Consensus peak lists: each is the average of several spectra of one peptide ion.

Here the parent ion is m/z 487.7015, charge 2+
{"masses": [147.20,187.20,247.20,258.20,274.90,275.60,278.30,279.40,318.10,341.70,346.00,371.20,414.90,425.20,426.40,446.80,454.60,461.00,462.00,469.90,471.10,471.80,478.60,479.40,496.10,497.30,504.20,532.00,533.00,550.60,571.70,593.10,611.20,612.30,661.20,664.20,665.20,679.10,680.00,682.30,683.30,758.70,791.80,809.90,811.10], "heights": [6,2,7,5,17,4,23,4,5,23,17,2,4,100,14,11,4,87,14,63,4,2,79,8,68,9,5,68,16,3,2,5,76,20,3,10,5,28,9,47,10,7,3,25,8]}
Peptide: EYADAM[Oxidation]MK, probability 90%; else EYADAMM[Oxidation]K, probability 10%
The fragments leave the site open.
Mods: oxidation on M6
Share of listed intensity explained: 58%
Bonds covered: 6 of 7
Peak identities (best match): {"y1": 147.20, "y2": 278.30, "y6^2+": 341.70, "b3-H2O": 346.00, "y3": 425.20, "y3 isotope": 426.40, "precursor-H2O^2+": 478.60, "y4": 496.10, "y4 isotope": 497.30, "y5": 611.20, "y5 isotope": 612.30, "y6-H2O": 664.20, "b6-H2O": 679.10, "b6-H2O isotope": 680.00, "y6": 682.30, "y6 isotope": 683.30}

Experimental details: Biological source: Escherichia coli. The peptide ions were fragmented by CID. The fragment scans are low resolution (about ±0.5 m/z).